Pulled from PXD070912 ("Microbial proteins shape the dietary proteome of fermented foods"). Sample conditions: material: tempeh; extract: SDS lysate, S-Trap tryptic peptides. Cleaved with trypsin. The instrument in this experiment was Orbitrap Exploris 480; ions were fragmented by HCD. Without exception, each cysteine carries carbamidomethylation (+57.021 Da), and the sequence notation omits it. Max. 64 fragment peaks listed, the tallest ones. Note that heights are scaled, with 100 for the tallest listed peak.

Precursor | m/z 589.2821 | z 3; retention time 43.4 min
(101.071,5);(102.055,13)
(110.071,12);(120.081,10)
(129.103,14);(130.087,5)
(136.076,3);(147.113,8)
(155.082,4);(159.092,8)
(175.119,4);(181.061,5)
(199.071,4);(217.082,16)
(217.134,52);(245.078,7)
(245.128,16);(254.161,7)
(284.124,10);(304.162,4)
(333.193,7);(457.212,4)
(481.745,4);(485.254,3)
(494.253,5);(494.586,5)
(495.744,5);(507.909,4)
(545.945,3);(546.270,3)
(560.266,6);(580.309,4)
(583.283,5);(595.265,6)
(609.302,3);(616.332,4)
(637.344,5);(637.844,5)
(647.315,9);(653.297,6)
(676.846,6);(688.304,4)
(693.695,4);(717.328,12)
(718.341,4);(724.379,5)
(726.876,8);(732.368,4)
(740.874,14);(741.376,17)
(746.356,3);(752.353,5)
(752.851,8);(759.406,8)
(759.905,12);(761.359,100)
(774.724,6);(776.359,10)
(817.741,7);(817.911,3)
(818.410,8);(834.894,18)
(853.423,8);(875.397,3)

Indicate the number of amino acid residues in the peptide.
The peptide has 14 residues.

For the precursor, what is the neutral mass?
Evaluating 3 × (m/z − 1.00728) gives 1764.824 Da.

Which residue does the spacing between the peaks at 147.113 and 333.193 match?
The observed gap, 186.080, agrees with the residue mass of tryptophan (W), 186.079.

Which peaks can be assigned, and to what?
y(1) (147.113); y(2) (333.193); y(5) (647.315); y(6) (776.359); y(7) 2+ (457.212); y(12) 2+ (761.359); y(12) 3+ (507.909); y(13) 2+ (834.894); b(2) (245.128); b(6) (724.379); b(7) (853.423); b(8) 2+ (495.744); b(9) 2+ (560.266); b(11) 2+ (653.297); b(12) 2+ (717.328); y(1)-H2O (129.103); y(1)-NH3 (130.087); y(12)-H2O 2+ (752.353); y(12)-NH3 2+ (752.851); a(2) (217.134); precursor-H2O 3+ (583.283); internal PR (254.161); internal PRPEE (609.302); internal PRPEEH (746.356); imm(Q) (101.071); imm(E) (102.055); imm(H) (110.071); imm(F) (120.081); imm(W) (159.092)

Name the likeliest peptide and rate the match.
PFPRPEEHEGEQWK
Estimated confidence: very strong